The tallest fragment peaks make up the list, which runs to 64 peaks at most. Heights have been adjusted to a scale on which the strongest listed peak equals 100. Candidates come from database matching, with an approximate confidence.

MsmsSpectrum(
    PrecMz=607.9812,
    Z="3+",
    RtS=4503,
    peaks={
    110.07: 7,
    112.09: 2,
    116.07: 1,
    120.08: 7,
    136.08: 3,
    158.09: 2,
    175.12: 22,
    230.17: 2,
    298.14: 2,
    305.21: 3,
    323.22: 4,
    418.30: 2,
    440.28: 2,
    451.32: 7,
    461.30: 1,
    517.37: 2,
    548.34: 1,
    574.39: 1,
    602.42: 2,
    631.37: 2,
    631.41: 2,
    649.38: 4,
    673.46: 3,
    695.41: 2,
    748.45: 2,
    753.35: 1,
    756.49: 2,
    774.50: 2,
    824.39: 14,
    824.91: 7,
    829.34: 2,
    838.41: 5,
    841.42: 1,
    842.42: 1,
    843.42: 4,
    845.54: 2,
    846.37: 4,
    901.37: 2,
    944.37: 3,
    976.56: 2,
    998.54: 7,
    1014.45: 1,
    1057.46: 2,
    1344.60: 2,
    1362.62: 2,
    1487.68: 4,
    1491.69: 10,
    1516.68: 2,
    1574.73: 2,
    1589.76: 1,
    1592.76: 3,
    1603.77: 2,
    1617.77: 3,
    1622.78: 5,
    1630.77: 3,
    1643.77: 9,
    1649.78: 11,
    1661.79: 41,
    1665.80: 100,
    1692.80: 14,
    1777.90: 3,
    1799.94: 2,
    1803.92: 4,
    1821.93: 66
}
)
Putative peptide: [TMTpro]-GVSTVIDAASGTFDR with a sodium ion in place of a proton (+21.982 Da) (unlocalised) (prob. 90%)
Taxon: Rattus norvegicus
Fragment assignments: {"parent": 1821.93, "y_1": 175.12, "y_8": 824.39, "F immonium": 120.08, "b_7": 998.54, "b_4": 649.38, "y_9-NH3": 944.37, "tag ion": 305.21, "b_5": 748.45, "y_10-NH3": 1057.46, "b_4-H2O": 631.37, "y_13-NH3": 1344.60, "R-NH3 immonium": 112.09, "y_1-NH3": 158.09, "y_7": 753.35, "b_2": 461.30, "b_3": 548.34}

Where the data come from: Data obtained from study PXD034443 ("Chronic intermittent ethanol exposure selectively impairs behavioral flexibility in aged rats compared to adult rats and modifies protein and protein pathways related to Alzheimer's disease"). This one is from Rattus norvegicus. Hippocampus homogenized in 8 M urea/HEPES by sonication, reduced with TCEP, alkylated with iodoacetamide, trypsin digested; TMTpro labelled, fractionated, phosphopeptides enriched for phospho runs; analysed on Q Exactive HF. Experimental condition: material: hippocampus; time: young adult (8 weeks old at start); tmt mix: ethanol gavage and water gavage rats; fraction: 24. The protease here was trypsin. Analysis was carried out on Q Exactive HF.